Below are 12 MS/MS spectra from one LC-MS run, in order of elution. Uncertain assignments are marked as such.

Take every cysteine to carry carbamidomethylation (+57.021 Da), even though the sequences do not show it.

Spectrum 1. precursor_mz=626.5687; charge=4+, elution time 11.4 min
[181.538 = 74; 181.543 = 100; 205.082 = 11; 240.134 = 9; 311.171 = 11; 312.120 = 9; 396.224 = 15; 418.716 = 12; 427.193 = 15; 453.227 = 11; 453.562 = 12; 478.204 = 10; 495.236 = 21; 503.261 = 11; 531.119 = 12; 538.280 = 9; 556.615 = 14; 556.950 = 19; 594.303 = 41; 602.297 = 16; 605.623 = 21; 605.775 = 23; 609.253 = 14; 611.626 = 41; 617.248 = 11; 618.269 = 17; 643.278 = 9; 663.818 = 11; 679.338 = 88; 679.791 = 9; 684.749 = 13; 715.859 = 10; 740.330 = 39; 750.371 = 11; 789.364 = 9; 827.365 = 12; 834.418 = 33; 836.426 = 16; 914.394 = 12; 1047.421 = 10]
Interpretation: APVQPQQSPAAAPGGTDEKPSGKER, probability 60%
Assigned peaks:
[181.538 = 74 <?>; 181.543 = 100 <?>; 205.082 = 11 <?>; 240.134 = 9 <int(PAA)>; 311.171 = 11 <int(PAAA)>; 312.120 = 9 <?>; 396.224 = 15 <b4>; 418.716 = 12 <?>; 427.193 = 15 <?>; 453.227 = 11 <y13(3+)>; 453.562 = 12 <y13(3+) iso1>; 478.204 = 10 <?>; 495.236 = 21 <?>; 503.261 = 11 <?>; 531.119 = 12 <?>; 538.280 = 9 <?>; 556.615 = 14 <y17(3+)>; 556.950 = 19 <y17(3+) iso1>; 594.303 = 41 <?>; 602.297 = 16 <y11(2+)>; 605.623 = 21 <?>; 605.775 = 23 <?>; 609.253 = 14 <?>; 611.626 = 41 <?>; 617.248 = 11 <?>; 618.269 = 17 <?>; 643.278 = 9 <?>; 663.818 = 11 <?>; 679.338 = 88 <y13(2+)>; 679.791 = 9 <?>; 684.749 = 13 <?>; 715.859 = 10 <?>; 740.330 = 39 <?>; 750.371 = 11 <y15(2+)>; 789.364 = 9 <?>; 827.365 = 12 <?>; 834.418 = 33 <y17(2+)>; 836.426 = 16 <b8>; 914.394 = 12 <?>; 1047.421 = 10 <?>]

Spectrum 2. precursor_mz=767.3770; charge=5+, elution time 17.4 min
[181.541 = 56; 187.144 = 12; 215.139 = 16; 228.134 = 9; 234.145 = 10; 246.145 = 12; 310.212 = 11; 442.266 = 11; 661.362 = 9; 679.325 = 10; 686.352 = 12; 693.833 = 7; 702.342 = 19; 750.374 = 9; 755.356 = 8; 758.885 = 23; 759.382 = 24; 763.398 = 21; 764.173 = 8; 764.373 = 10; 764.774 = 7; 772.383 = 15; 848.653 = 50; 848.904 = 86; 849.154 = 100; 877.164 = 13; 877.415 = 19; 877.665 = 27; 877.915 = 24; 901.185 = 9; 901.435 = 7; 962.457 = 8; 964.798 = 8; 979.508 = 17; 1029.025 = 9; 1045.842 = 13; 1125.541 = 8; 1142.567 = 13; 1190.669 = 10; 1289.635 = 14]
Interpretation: LTINPCEISGCPKPTQIIAGDRPDNHWLHYDSK, probability 60%
Assigned peaks:
[181.541 = 56 <?>; 187.144 = 12 <a2>; 215.139 = 16 <b2>; 228.134 = 9 <?>; 234.145 = 10 <y2>; 246.145 = 12 <?>; 310.212 = 11 <b3-18>; 442.266 = 11 <b4>; 661.362 = 9 <?>; 679.325 = 10 <?>; 686.352 = 12 <?>; 693.833 = 7 <?>; 702.342 = 19 <?>; 750.374 = 9 <?>; 755.356 = 8 <?>; 758.885 = 23 <?>; 759.382 = 24 <?>; 763.398 = 21 <?>; 764.173 = 8 <?>; 764.373 = 10 <?>; 764.774 = 7 <?>; 772.383 = 15 <?>; 848.653 = 50 <?>; 848.904 = 86 <?>; 849.154 = 100 <?>; 877.164 = 13 <?>; 877.415 = 19 <?>; 877.665 = 27 <?>; 877.915 = 24 <?>; 901.185 = 9 <?>; 901.435 = 7 <?>; 962.457 = 8 <y16(2+)>; 964.798 = 8 <y25(3+)>; 979.508 = 17 <?>; 1029.025 = 9 <?>; 1045.842 = 13 <?>; 1125.541 = 8 <?>; 1142.567 = 13 <?>; 1190.669 = 10 <?>; 1289.635 = 14 <?>]

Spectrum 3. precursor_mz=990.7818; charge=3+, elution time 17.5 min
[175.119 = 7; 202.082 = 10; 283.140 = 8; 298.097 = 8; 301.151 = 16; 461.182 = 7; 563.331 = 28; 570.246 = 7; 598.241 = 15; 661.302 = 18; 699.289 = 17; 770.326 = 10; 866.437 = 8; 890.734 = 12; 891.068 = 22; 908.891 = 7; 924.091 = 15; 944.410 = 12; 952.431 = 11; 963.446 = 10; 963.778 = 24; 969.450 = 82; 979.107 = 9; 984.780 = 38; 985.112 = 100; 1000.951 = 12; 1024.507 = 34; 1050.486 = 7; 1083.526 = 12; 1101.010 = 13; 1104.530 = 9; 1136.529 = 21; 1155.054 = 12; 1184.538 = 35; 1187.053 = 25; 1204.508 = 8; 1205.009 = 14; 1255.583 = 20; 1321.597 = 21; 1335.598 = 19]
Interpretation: NSVCHTATVIANSFM(+15.99)HCGTTSDQFLR, probability 99%
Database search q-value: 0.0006
From protein: 26S proteasome non-ATPase regulatory subunit 1 (PSMD1, Q99460)
Protein positions: 362-387
Assigned peaks:
[175.119 = 7 <y1>; 202.082 = 10 <b2>; 283.140 = 8 <b3-18>; 298.097 = 8 <int(CH)>; 301.151 = 16 <b3>; 461.182 = 7 <b4>; 563.331 = 28 <y4>; 570.246 = 7 <a5>; 598.241 = 15 <b5>; 661.302 = 18 <y11(2+)>; 699.289 = 17 <b6>; 770.326 = 10 <b7>; 866.437 = 8 <y7>; 890.734 = 12 <y23(3+)>; 891.068 = 22 <y23(3+) iso1>; 908.891 = 7 <y15(2+)>; 924.091 = 15 <?>; 944.410 = 12 <y16(2+)>; 952.431 = 11 <b9-18>; 963.446 = 10 <?>; 963.778 = 24 <?>; 969.450 = 82 <precursor-64(3+)>; 979.107 = 9 <?>; 984.780 = 38 <precursor-18(3+)>; 985.112 = 100 <precursor-17(3+)>; 1000.951 = 12 <y17(2+)>; 1024.507 = 34 <y9>; 1050.486 = 7 <y18(2+)>; 1083.526 = 12 <b10>; 1101.010 = 13 <y19(2+)>; 1104.530 = 9 <y20-64(2+)>; 1136.529 = 21 <y20(2+)>; 1155.054 = 12 <y21-64(2+)>; 1184.538 = 35 <y10>; 1187.053 = 25 <y21(2+)>; 1204.508 = 8 <b22(2+)>; 1205.009 = 14 <b22(2+) iso1>; 1255.583 = 20 <y22(2+)>; 1321.597 = 21 <y11>; 1335.598 = 19 <y23(2+)>]

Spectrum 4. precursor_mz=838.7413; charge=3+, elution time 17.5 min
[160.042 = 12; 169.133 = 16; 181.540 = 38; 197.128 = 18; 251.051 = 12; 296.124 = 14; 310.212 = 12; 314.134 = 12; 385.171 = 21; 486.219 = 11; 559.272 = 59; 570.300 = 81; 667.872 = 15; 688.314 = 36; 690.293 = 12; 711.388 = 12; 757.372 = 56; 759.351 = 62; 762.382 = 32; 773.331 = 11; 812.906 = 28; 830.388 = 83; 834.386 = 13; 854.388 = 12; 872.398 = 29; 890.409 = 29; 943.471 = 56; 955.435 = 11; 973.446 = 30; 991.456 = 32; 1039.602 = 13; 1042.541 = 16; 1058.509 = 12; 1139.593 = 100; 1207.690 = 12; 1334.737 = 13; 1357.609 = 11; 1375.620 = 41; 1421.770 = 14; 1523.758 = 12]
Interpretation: TETGATETVTPSEAPVLAAEPEADK, probability 90%
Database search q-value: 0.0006
From protein: Thioredoxin domain-containing protein 5 (TXNDC5, Q8NBS9)
Protein positions: 297-321
Assigned peaks:
[160.042 = 12 <?>; 169.133 = 16 <int(PV-28)>; 181.540 = 38 <?>; 197.128 = 18 <int(PV)>; 251.051 = 12 <?>; 296.124 = 14 <?>; 310.212 = 12 <int(PVL)>; 314.134 = 12 <b3-18>; 385.171 = 21 <int(PSEA)>; 486.219 = 11 <?>; 559.272 = 59 <y5>; 570.300 = 81 <y11(2+)>; 667.872 = 15 <?>; 688.314 = 36 <y6>; 690.293 = 12 <b7>; 711.388 = 12 <?>; 757.372 = 56 <?>; 759.351 = 62 <y7>; 762.382 = 32 <y15(2+)>; 773.331 = 11 <b8-18>; 812.906 = 28 <y16(2+)>; 830.388 = 83 <y8>; 834.386 = 13 <?>; 854.388 = 12 <?>; 872.398 = 29 <b9-18>; 890.409 = 29 <b9>; 943.471 = 56 <y9>; 955.435 = 11 <?>; 973.446 = 30 <b10-18>; 991.456 = 32 <b10>; 1039.602 = 13 <?>; 1042.541 = 16 <y10>; 1058.509 = 12 <?>; 1139.593 = 100 <y11>; 1207.690 = 12 <?>; 1334.737 = 13 <?>; 1357.609 = 11 <b14-18>; 1375.620 = 41 <b14>; 1421.770 = 14 <?>; 1523.758 = 12 <y15>]

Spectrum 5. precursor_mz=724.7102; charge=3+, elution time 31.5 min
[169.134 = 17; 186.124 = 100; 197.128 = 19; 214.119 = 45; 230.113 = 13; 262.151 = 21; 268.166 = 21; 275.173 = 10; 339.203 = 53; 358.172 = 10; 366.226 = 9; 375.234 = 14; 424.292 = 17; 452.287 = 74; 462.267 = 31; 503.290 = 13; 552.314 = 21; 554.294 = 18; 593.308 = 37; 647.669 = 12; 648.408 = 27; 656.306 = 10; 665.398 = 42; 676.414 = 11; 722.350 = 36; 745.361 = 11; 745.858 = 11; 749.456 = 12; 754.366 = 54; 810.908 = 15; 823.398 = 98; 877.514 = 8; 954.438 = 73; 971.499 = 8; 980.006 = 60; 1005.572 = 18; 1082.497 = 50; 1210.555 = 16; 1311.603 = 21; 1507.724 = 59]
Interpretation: NVPVAALPVTQQMTEMSISR, probability 99%
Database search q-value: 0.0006
From protein: AN1-type zinc finger protein 5 (ZFAND5, O76080)
Protein positions: 89-108
Assigned peaks:
[169.134 = 17 <int(VP-28)>; 186.124 = 100 <a2>; 197.128 = 19 <int(VP)>; 214.119 = 45 <b2>; 230.113 = 13 <int(TQ)>; 262.151 = 21 <y2>; 268.166 = 21 <int(PVA)>; 275.173 = 10 <?>; 339.203 = 53 <int(PVAA)>; 358.172 = 10 <int(TQQ)>; 366.226 = 9 <?>; 375.234 = 14 <y3>; 424.292 = 17 <?>; 452.287 = 74 <int(PVAAL)>; 462.267 = 31 <y4>; 503.290 = 13 <?>; 552.314 = 21 <b6>; 554.294 = 18 <int(PVTQQ)>; 593.308 = 37 <y5>; 647.669 = 12 <?>; 648.408 = 27 <?>; 656.306 = 10 <y11(2+)>; 665.398 = 42 <b7>; 676.414 = 11 <?>; 722.350 = 36 <y6>; 745.361 = 11 <y13-18(2+)>; 745.858 = 11 <y13-17(2+)>; 749.456 = 12 <?>; 754.366 = 54 <y13(2+)>; 810.908 = 15 <y14(2+)>; 823.398 = 98 <y7>; 877.514 = 8 <?>; 954.438 = 73 <y8>; 971.499 = 8 <y18-17(2+)>; 980.006 = 60 <y18(2+)>; 1005.572 = 18 <?>; 1082.497 = 50 <y9>; 1210.555 = 16 <y10>; 1311.603 = 21 <y11>; 1507.724 = 59 <y13>]

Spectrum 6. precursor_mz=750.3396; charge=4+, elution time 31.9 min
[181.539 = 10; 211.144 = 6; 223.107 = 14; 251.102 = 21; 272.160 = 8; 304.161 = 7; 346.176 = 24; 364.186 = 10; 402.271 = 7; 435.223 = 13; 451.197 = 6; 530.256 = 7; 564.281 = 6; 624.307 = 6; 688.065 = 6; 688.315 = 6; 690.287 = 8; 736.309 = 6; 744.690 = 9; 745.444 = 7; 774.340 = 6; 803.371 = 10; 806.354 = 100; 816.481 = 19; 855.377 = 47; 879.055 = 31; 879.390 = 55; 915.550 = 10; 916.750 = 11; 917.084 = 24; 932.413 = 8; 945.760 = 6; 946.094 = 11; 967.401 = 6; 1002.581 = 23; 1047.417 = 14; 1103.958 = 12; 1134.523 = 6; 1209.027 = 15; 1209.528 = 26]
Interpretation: YSIAFPLLCTHFMSCTHELCPEER, probability 99%
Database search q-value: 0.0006
From protein: Nck-associated protein 1 (NCKAP1, Q9Y2A7)
Protein positions: 565-588
Assigned peaks:
[181.539 = 10 <?>; 211.144 = 6 <int(PL)>; 223.107 = 14 <a2>; 251.102 = 21 <b2>; 272.160 = 8 <int(SIA)>; 304.161 = 7 <y2>; 346.176 = 24 <b3-18>; 364.186 = 10 <b3>; 402.271 = 7 <?>; 435.223 = 13 <b4>; 451.197 = 6 <?>; 530.256 = 7 <y4>; 564.281 = 6 <b5-18>; 624.307 = 6 <?>; 688.065 = 6 <?>; 688.315 = 6 <?>; 690.287 = 8 <y5>; 736.309 = 6 <y17(3+)>; 744.690 = 9 <?>; 745.444 = 7 <?>; 774.340 = 6 <?>; 803.371 = 10 <y6>; 806.354 = 100 <y19(3+)>; 816.481 = 19 <?>; 855.377 = 47 <y20(3+)>; 879.055 = 31 <y21(3+)>; 879.390 = 55 <y21(3+) iso1>; 915.550 = 10 <?>; 916.750 = 11 <y22(3+)>; 917.084 = 24 <y22(3+) iso1>; 932.413 = 8 <y7>; 945.760 = 6 <y23(3+)>; 946.094 = 11 <y23(3+) iso1>; 967.401 = 6 <y15(2+)>; 1002.581 = 23 <?>; 1047.417 = 14 <y16(2+)>; 1103.958 = 12 <y17(2+)>; 1134.523 = 6 <?>; 1209.027 = 15 <y19(2+)>; 1209.528 = 26 <y19(2+) iso1>]

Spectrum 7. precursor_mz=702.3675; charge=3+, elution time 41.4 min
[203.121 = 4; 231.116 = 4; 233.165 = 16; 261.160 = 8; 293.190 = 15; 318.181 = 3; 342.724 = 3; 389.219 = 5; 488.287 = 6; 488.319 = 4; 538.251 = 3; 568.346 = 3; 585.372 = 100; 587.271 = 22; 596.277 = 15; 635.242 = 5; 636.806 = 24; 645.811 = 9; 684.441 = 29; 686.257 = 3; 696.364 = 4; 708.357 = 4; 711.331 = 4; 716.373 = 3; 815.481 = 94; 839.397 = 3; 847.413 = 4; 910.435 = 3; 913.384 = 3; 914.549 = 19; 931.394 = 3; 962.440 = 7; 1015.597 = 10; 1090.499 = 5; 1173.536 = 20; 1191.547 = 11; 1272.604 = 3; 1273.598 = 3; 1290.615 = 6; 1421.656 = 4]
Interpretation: FIGAVNNMDQTVMVPSLLR, probability 99%
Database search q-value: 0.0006
From protein: Mid1-interacting protein 1 (MID1IP1, Q9NPA3)
Protein positions: 21-39
Assigned peaks:
[203.121 = 4 <int(VM-28)>; 231.116 = 4 <int(VM)>; 233.165 = 16 <a2>; 261.160 = 8 <b2>; 293.190 = 15 <y5(2+)>; 318.181 = 3 <b3>; 342.724 = 3 <y6(2+)>; 389.219 = 5 <b4>; 488.287 = 6 <b5>; 488.319 = 4 <y4>; 538.251 = 3 <?>; 568.346 = 3 <y5-17>; 585.372 = 100 <y5>; 587.271 = 22 <?>; 596.277 = 15 <?>; 635.242 = 5 <?>; 636.806 = 24 <?>; 645.811 = 9 <?>; 684.441 = 29 <y6>; 686.257 = 3 <?>; 696.364 = 4 <precursor-18(3+)>; 708.357 = 4 <?>; 711.331 = 4 <?>; 716.373 = 3 <b7>; 815.481 = 94 <y7>; 839.397 = 3 <?>; 847.413 = 4 <b8>; 910.435 = 3 <?>; 913.384 = 3 <?>; 914.549 = 19 <y8>; 931.394 = 3 <?>; 962.440 = 7 <b9>; 1015.597 = 10 <y9>; 1090.499 = 5 <b10>; 1173.536 = 20 <b11-18>; 1191.547 = 11 <b11>; 1272.604 = 3 <b12-18>; 1273.598 = 3 <b12-17>; 1290.615 = 6 <b12>; 1421.656 = 4 <b13>]

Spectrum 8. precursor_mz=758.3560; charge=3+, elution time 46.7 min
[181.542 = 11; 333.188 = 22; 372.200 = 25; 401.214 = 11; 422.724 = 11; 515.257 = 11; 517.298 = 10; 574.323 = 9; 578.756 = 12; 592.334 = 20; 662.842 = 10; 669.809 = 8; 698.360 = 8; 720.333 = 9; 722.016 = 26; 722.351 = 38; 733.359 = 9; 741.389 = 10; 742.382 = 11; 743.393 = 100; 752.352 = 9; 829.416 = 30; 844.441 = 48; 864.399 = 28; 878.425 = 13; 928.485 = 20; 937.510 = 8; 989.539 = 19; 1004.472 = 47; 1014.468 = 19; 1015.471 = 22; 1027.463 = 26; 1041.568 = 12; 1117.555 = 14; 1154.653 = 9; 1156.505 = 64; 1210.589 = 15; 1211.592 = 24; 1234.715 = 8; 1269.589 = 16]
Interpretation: FPLM(+15.99)LDMYELCTPELQEK, probability 85%
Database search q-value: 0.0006
From protein: Ubiquitin carboxyl-terminal hydrolase 14 (USP14, P54578)
Protein positions: 349-366
Assigned peaks:
[181.542 = 11 <?>; 333.188 = 22 <?>; 372.200 = 25 <y6(2+)>; 401.214 = 11 <?>; 422.724 = 11 <y7(2+)>; 515.257 = 11 <?>; 517.298 = 10 <y4>; 574.323 = 9 <?>; 578.756 = 12 <?>; 592.334 = 20 <?>; 662.842 = 10 <?>; 669.809 = 8 <?>; 698.360 = 8 <?>; 720.333 = 9 <?>; 722.016 = 26 <?>; 722.351 = 38 <?>; 733.359 = 9 <b6>; 741.389 = 10 <?>; 742.382 = 11 <?>; 743.393 = 100 <y6>; 752.352 = 9 <precursor-18(3+)>; 829.416 = 30 <?>; 844.441 = 48 <y7>; 864.399 = 28 <b7>; 878.425 = 13 <?>; 928.485 = 20 <?>; 937.510 = 8 <?>; 989.539 = 19 <?>; 1004.472 = 47 <y8>; 1014.468 = 19 <?>; 1015.471 = 22 <?>; 1027.463 = 26 <b8>; 1041.568 = 12 <?>; 1117.555 = 14 <y9>; 1154.653 = 9 <?>; 1156.505 = 64 <b9>; 1210.589 = 15 <?>; 1211.592 = 24 <?>; 1234.715 = 8 <?>; 1269.589 = 16 <b10>]
Probable second peptide in the scan: IAIPGLAGAGNSVLLVSNLNPER [z=3] - y3 401.21, y4 515.26, y6 742.38, y7 829.42, y8 928.49, y9 1041.57, y10 1154.65, b14 1234.72

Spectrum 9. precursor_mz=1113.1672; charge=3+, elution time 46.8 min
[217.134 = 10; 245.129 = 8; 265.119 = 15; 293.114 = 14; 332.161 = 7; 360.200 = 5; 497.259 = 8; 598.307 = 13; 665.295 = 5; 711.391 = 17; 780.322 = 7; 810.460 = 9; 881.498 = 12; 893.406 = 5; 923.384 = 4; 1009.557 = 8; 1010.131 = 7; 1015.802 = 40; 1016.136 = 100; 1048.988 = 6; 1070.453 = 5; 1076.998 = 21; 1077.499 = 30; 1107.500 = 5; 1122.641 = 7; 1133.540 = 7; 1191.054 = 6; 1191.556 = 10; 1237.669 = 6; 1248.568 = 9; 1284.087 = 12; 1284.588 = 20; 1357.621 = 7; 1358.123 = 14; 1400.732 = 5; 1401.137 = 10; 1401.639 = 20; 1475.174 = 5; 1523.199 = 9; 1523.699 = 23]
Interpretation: YEPFSFADDIGSNNCGYYDLQAVLTHQGR, probability 99%
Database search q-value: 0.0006
From protein: Ubiquitin carboxyl-terminal hydrolase 14 (USP14, P54578)
Protein positions: 401-429
Assigned peaks:
[217.134 = 10 <?>; 245.129 = 8 <?>; 265.119 = 15 <a2>; 293.114 = 14 <b2>; 332.161 = 7 <int(PFS)>; 360.200 = 5 <y3>; 497.259 = 8 <y4>; 598.307 = 13 <y5>; 665.295 = 5 <int(PFSFAD)>; 711.391 = 17 <y6>; 780.322 = 7 <?>; 810.460 = 9 <y7>; 881.498 = 12 <y8>; 893.406 = 5 <?>; 923.384 = 4 <?>; 1009.557 = 8 <y9>; 1010.131 = 7 <?>; 1015.802 = 40 <y27(3+)>; 1016.136 = 100 <y27(3+) iso1>; 1048.988 = 6 <?>; 1070.453 = 5 <?>; 1076.998 = 21 <y19(2+)>; 1077.499 = 30 <y19(2+) iso1>; 1107.500 = 5 <precursor-17(3+)>; 1122.641 = 7 <y10>; 1133.540 = 7 <y20(2+)>; 1191.054 = 6 <y21(2+)>; 1191.556 = 10 <y21(2+) iso1>; 1237.669 = 6 <y11>; 1248.568 = 9 <y22(2+)>; 1284.087 = 12 <y23(2+)>; 1284.588 = 20 <y23(2+) iso1>; 1357.621 = 7 <y24(2+)>; 1358.123 = 14 <y24(2+) iso1>; 1400.732 = 5 <y12>; 1401.137 = 10 <y25(2+)>; 1401.639 = 20 <y25(2+) iso1>; 1475.174 = 5 <?>; 1523.199 = 9 <y27(2+)>; 1523.699 = 23 <y27(2+) iso1>]

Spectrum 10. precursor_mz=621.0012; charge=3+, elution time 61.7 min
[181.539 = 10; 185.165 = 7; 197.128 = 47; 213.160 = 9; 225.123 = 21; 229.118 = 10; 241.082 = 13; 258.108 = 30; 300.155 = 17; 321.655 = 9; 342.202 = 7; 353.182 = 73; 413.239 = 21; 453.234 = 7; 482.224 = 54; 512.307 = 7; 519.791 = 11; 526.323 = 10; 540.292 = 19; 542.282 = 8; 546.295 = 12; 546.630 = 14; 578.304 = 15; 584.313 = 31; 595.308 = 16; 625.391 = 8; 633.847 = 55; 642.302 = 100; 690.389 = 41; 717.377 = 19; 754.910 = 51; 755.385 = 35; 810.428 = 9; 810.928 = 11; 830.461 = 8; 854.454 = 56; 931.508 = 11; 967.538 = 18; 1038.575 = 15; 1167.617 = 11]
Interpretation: (-17.03)-QIQELVEAIVLPM(+15.99)NHK, probability 99%
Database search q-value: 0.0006
From protein: 26S proteasome regulatory subunit 6A (PSMC3, P17980)
Protein positions: 194-209
Assigned peaks:
[181.539 = 10 <?>; 185.165 = 7 <int(LV-28)>; 197.128 = 47 <a2>; 213.160 = 9 <int(LV)>; 225.123 = 21 <b2>; 229.118 = 10 <int(VE)>; 241.082 = 13 <?>; 258.108 = 30 <int(QE)>; 300.155 = 17 <int(VEA)>; 321.655 = 9 <y5(2+)>; 342.202 = 7 <int(ELV)>; 353.182 = 73 <b3>; 413.239 = 21 <int(LVEA)>; 453.234 = 7 <?>; 482.224 = 54 <b4>; 512.307 = 7 <?>; 519.791 = 11 <y9(2+)>; 526.323 = 10 <?>; 540.292 = 19 <?>; 542.282 = 8 <?>; 546.295 = 12 <y14(3+)>; 546.630 = 14 <y14(3+) iso1>; 578.304 = 15 <y5-64>; 584.313 = 31 <y10(2+)>; 595.308 = 16 <b5>; 625.391 = 8 <?>; 633.847 = 55 <y11(2+)>; 642.302 = 100 <y5>; 690.389 = 41 <y12(2+)>; 717.377 = 19 <?>; 754.910 = 51 <y13(2+)>; 755.385 = 35 <y6>; 810.428 = 9 <y14-17(2+)>; 810.928 = 11 <y14-17(2+) iso1>; 830.461 = 8 <?>; 854.454 = 56 <y7>; 931.508 = 11 <?>; 967.538 = 18 <y8>; 1038.575 = 15 <y9>; 1167.617 = 11 <y10>]

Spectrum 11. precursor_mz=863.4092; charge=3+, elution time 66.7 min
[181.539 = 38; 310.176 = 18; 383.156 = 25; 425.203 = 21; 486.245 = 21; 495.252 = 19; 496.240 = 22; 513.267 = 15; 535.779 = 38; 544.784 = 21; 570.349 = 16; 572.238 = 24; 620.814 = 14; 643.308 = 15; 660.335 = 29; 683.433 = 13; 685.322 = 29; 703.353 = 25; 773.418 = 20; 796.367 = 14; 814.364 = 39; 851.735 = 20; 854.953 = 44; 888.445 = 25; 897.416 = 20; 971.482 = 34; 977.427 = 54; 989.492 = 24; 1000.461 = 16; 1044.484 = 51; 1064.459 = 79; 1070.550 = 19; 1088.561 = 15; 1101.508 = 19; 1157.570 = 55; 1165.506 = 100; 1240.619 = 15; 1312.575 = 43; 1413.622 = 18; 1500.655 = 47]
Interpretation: QAAELFLDTVSTFTSYELM(+15.99)DYK, probability 99%
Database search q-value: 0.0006
From protein: 26S proteasome non-ATPase regulatory subunit 6 (PSMD6, Q15008)
Protein positions: 196-217
Assigned peaks:
[181.539 = 38 <?>; 310.176 = 18 <y2>; 383.156 = 25 <b4-17>; 425.203 = 21 <y3>; 486.245 = 21 <?>; 495.252 = 19 <b5-18>; 496.240 = 22 <b5-17>; 513.267 = 15 <b5>; 535.779 = 38 <?>; 544.784 = 21 <?>; 570.349 = 16 <?>; 572.238 = 24 <y4>; 620.814 = 14 <?>; 643.308 = 15 <b6-17>; 660.335 = 29 <b6>; 683.433 = 13 <?>; 685.322 = 29 <y5>; 703.353 = 25 <?>; 773.418 = 20 <b7>; 796.367 = 14 <?>; 814.364 = 39 <y6>; 851.735 = 20 <?>; 854.953 = 44 <?>; 888.445 = 25 <b8>; 897.416 = 20 <?>; 971.482 = 34 <b9-18>; 977.427 = 54 <y7>; 989.492 = 24 <b9>; 1000.461 = 16 <y8-64>; 1044.484 = 51 <?>; 1064.459 = 79 <y8>; 1070.550 = 19 <b10-18>; 1088.561 = 15 <b10>; 1101.508 = 19 <y9-64>; 1157.570 = 55 <?>; 1165.506 = 100 <y9>; 1240.619 = 15 <?>; 1312.575 = 43 <y10>; 1413.622 = 18 <y11>; 1500.655 = 47 <y12>]

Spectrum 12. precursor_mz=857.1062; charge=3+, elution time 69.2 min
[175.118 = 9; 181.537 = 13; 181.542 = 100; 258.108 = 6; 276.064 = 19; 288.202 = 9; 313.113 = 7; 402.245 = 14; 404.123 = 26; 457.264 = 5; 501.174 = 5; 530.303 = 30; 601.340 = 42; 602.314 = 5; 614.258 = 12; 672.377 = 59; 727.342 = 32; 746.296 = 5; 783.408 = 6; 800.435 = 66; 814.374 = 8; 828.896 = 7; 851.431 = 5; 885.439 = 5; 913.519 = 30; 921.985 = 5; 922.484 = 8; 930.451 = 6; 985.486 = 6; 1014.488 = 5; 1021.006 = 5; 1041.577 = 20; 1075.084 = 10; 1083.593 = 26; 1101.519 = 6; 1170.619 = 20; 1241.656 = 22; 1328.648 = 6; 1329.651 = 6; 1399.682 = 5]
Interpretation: DCQPLLSSLSNLAEQLQAAQNLR, probability 99%
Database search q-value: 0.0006
From protein: AFG2-interacting ribosome maturation factor (AIRIM, Q9NX04)
Protein positions: 34-56
Assigned peaks:
[175.118 = 9 <y1>; 181.537 = 13 <?>; 181.542 = 100 <?>; 258.108 = 6 <int(EQ)>; 276.064 = 19 <b2>; 288.202 = 9 <y2>; 313.113 = 7 <?>; 402.245 = 14 <y3>; 404.123 = 26 <b3>; 457.264 = 5 <y8(2+)>; 501.174 = 5 <b4>; 530.303 = 30 <y4>; 601.340 = 42 <y5>; 602.314 = 5 <?>; 614.258 = 12 <b5>; 672.377 = 59 <y6>; 727.342 = 32 <b6>; 746.296 = 5 <?>; 783.408 = 6 <y7-17>; 800.435 = 66 <y7>; 814.374 = 8 <b7>; 828.896 = 7 <?>; 851.431 = 5 <precursor-17(3+)>; 885.439 = 5 <?>; 913.519 = 30 <y8>; 921.985 = 5 <y17(2+)>; 922.484 = 8 <y17(2+) iso1>; 930.451 = 6 <?>; 985.486 = 6 <?>; 1014.488 = 5 <b9>; 1021.006 = 5 <?>; 1041.577 = 20 <y9>; 1075.084 = 10 <y20-17(2+)>; 1083.593 = 26 <y20(2+)>; 1101.519 = 6 <b10>; 1170.619 = 20 <y10>; 1241.656 = 22 <y11>; 1328.648 = 6 <b12>; 1329.651 = 6 <b12 iso1>; 1399.682 = 5 <b13>]

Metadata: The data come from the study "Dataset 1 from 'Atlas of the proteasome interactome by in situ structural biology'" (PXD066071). The origin of the sample is Homo sapiens. Sample conditions: treatment: in situ SDA crosslinking with UV; fraction: SEC fraction 6. Enzymatic digestion was performed using trypsin. MS instrument: Orbitrap Eclipse.